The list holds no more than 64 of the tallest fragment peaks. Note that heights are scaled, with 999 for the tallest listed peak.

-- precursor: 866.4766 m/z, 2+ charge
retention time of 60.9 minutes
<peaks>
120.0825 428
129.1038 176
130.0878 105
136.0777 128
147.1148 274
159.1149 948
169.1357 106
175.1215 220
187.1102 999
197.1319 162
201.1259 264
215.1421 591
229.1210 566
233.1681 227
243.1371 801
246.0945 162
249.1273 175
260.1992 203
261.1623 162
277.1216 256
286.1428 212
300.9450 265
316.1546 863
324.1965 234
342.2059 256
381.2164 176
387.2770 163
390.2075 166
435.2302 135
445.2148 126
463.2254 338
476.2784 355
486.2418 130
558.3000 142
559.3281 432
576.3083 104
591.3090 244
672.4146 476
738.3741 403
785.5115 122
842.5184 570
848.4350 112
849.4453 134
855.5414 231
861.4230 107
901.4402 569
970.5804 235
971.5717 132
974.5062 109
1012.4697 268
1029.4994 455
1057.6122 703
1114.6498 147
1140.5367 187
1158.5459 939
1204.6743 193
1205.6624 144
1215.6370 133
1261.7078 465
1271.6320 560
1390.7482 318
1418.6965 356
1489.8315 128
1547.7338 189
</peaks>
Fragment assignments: 175.1215 is y1 | 387.2770 is y3 | 559.3281 is y5 | 672.4146 is y6 | 842.5184 is y8 | 970.5804 is y9 | 1057.6122 is y10 | 1204.6743 is y11 | 1261.7078 is y12 | 1390.7482 is y13 | 1489.8315 is y14 | 243.1371 is b2 | 342.2059 is b3 | 324.1965 is b3-H2O | 215.1421 is a2 | 286.1428 is VEG internal | 120.0825 is immonium F
Plausible peptides:
1) EIVEGFSQGILGDVIR (prob. 99%)
Molecular formula: C77H126N20O25; Intensity explained: 33%; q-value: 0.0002; Organism: Carnobacterium maltaromaticum
Likely also present: SVEFLEQYFDSEIK [z=2] - 147.1148 is y1 | 187.1102 is b2 | 260.1992 is y2 | 316.1546 is b3 | 463.2254 is b4 | 476.2784 is y4 | 576.3083 is b5 | 591.3090 is y5 | 738.3741 is y6 | 901.4402 is y7 | 1029.4994 is y8 | 1158.5459 is y9 | 1271.6320 is y10 | 1418.6965 is y11

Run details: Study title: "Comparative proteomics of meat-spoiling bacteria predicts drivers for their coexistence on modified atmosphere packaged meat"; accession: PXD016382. enzyme=trypsin. Measured on Q Exactive HF-X (HCD).